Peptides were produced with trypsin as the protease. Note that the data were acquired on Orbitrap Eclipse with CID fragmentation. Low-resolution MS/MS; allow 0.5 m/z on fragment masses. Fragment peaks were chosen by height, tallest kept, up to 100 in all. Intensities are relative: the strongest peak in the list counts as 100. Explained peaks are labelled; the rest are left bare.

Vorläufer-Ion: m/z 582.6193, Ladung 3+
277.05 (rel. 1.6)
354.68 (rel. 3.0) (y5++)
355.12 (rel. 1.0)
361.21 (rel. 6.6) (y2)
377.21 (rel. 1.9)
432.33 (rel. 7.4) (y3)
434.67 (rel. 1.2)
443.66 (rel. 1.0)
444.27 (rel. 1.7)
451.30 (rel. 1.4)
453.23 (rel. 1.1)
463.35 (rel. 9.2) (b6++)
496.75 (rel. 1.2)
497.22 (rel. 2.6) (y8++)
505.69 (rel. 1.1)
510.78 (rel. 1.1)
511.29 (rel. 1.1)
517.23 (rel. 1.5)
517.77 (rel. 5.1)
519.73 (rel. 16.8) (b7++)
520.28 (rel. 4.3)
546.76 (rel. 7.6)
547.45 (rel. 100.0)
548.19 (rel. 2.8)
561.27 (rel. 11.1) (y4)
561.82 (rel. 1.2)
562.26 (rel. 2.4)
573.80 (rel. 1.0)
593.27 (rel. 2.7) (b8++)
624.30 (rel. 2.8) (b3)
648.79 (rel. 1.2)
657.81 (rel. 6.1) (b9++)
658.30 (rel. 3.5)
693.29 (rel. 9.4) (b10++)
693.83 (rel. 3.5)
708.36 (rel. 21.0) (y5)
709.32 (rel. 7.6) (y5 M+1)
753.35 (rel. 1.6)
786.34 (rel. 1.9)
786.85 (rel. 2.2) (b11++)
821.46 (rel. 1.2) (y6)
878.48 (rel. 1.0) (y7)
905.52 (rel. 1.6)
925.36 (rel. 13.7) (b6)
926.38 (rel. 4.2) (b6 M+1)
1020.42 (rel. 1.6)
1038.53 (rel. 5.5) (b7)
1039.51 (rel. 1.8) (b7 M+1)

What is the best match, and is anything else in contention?
(+304.21)-DGFEDGLFEAWR
Chance of being right: 99%

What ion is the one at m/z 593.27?
Peak at m/z 593.27, assigned b8++: the first 8 residues (DGFEDGLF), charge 2+.

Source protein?
3-isopropylmalate dehydratase small subunit (leuD, A0A291QGB7), residues 36 to 47.

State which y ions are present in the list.
y2, y3, y4, y5, y6, y7 and y8.

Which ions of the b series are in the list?
b3, b6, b7, b8, b9, b10 and b11.